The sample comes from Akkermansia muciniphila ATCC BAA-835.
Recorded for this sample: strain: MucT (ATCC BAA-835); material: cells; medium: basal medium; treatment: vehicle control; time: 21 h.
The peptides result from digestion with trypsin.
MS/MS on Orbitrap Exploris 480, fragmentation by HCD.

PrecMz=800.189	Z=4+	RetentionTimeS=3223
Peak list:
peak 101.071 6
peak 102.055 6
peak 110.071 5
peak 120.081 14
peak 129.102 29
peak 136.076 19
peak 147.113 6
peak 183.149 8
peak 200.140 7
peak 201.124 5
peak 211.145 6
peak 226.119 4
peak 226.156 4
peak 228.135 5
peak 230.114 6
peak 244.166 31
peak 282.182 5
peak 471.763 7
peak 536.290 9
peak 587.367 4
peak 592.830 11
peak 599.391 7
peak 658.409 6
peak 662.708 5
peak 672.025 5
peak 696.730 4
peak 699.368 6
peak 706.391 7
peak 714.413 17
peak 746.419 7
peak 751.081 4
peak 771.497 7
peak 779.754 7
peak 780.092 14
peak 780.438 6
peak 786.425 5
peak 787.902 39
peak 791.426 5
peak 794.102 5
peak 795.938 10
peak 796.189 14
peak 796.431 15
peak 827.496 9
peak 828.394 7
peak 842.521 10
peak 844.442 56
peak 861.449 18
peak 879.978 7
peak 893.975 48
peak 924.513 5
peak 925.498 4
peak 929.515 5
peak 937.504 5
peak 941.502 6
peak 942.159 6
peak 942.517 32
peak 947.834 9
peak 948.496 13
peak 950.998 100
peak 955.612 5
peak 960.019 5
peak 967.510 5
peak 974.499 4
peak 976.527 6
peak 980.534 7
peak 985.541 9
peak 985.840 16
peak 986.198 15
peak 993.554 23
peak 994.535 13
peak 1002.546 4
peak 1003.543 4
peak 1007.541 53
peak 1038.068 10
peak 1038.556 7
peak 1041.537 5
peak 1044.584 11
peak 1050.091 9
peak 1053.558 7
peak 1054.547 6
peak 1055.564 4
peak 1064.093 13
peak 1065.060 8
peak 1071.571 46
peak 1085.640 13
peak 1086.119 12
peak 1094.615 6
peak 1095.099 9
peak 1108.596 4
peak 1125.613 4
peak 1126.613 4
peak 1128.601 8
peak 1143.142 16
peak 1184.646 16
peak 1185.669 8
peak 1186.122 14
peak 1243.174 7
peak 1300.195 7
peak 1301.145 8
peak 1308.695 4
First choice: LTFRLDDSAQRGVDLVNLLEDIDKNLPK
Match probability: 0.99
Competing matches: nothing close
Theoretical neutral mass: 3196.7092 Da; Organism: Akkermansia muciniphila; Observed mass: 3196.727 Da; Order not shown by the fragments: L1-D6, A9-D14, K24-N25
Peak assignments: 101.071 imm Q; 102.055 imm E; 120.081 imm F; 129.102 y(1)-H2O; 147.113 y(1); 183.149 int(LP-CO); 200.140 int(NL-CO); 211.145 int(LP); 226.156 y(2)-H2O; 228.135 int(NL); 244.166 y(2); 471.763 y(8) 2+; 536.290 y(9) 2+; 592.830 y(10) 2+; 599.391 y(5); 672.025 b(18) 3+; 706.391 y(12) 2+; 714.413 y(6); 746.419 b(6); 779.754 y(21) 3+; 780.092 y(21) 3+ M+1; 787.902 b(14) 2+; 795.938 prec-NH3 4+; 796.189 prec-NH3 4+ M+1; 827.496 y(7); 844.442 b(15) 2+; 861.449 b(7); 893.975 b(16) 2+; 924.513 y(8)-H2O; 925.498 y(8)-NH3; 942.517 y(8); 947.834 b(25) 3+; 948.496 b(8); 950.998 b(17) 2+; 985.541 b(26) 3+; 1007.541 b(18) 2+; 1053.558 y(9)-H2O; 1054.547 y(9)-NH3; 1055.564 b(19)-NH3 2+; 1064.093 b(19) 2+; 1071.571 y(9); 1125.613 y(20) 2+; 1128.601 b(20) 2+; 1184.646 y(10); 1186.122 b(21) 2+; 1300.195 b(23) 2+